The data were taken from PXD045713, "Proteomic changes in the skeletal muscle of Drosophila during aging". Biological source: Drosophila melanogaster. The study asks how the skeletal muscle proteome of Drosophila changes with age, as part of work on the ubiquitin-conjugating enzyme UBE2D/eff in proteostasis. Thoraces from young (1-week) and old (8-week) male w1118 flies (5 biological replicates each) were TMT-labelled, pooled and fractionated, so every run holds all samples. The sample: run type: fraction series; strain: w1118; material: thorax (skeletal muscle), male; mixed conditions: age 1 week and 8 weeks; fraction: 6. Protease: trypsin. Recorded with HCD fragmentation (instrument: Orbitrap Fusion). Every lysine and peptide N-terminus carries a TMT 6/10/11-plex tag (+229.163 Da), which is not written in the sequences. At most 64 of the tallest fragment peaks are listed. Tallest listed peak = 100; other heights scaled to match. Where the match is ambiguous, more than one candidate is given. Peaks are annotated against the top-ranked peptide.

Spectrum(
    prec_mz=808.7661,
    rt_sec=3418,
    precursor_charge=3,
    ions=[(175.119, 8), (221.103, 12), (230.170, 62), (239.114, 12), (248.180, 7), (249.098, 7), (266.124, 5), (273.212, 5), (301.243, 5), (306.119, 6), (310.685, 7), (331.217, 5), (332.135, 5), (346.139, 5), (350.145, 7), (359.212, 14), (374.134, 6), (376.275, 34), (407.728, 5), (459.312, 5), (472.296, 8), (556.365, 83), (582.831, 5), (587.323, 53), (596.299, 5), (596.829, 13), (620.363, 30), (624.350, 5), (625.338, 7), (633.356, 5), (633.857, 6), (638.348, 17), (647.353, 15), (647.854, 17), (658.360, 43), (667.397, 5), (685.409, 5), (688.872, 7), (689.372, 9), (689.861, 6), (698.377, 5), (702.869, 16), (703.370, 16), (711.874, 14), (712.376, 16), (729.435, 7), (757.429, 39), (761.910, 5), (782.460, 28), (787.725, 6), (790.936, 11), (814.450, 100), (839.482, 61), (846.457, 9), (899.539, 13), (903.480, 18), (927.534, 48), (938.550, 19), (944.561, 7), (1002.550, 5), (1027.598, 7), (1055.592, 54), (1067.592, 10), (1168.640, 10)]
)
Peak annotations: 376.275 = y1; 620.363 = y3; 310.685 = y3^2; 846.457 = y5; 903.480 = y6; 1002.550 = y7; 359.212 = b1; 472.296 = b2; 587.323 = b3; 658.360 = b4; 757.429 = b5; 814.450 = b6; 927.534 = b7; 1055.592 = b8; 596.829 = b9^2; 647.353 = b10^2; 711.874 = b11^2; 459.312 = y2-64; 556.365 = y3-64; 685.409 = y4-64; 782.460 = y5-64; 839.482 = y6-64; 938.550 = y7-64; 1067.592 = y8-64; 1168.640 = y9-64; 638.348 = b10-18^2; 702.869 = b11-18^2; 331.217 = a1; 729.435 = a5; 899.539 = a7; 1027.598 = a8; 221.103 = HT-18 internal; 239.114 = HT internal; 266.124 = QH internal; 230.170 = cleaved tag; 647.854 = b10^2 M+1; 703.370 = b11-18^2 M+1; 712.376 = b11^2 M+1
Putative IDs:
- ELDAVGIQHTEVGPEPM[+15.9949]K, firm, 99%
Mods: oxidation on M17; Elemental formula: C100[13C]8H176N24[15N]2O34S; Backbone bonds with an ion: 15 of 17; Residues whose order the peaks leave open: P14-E15, P16-M17